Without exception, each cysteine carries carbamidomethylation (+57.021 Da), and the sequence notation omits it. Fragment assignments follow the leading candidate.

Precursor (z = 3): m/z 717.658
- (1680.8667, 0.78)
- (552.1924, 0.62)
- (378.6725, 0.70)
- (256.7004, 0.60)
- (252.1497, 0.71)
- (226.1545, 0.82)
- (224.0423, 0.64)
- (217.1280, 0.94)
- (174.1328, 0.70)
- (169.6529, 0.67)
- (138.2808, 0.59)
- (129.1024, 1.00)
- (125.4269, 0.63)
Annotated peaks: no assignments
Suggested sequence: no confident match
Neutral mass: 2149.952 Da

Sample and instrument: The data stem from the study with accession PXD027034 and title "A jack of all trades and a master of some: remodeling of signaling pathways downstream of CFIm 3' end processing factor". Organism(s): Homo sapiens. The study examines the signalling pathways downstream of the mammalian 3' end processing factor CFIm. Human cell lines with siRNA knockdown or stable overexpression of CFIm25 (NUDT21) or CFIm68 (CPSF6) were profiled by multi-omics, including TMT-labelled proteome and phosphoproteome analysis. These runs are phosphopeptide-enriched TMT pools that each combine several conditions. Sample conditions: material: cultured cells (cell line). Which instrument? Q Exactive HF.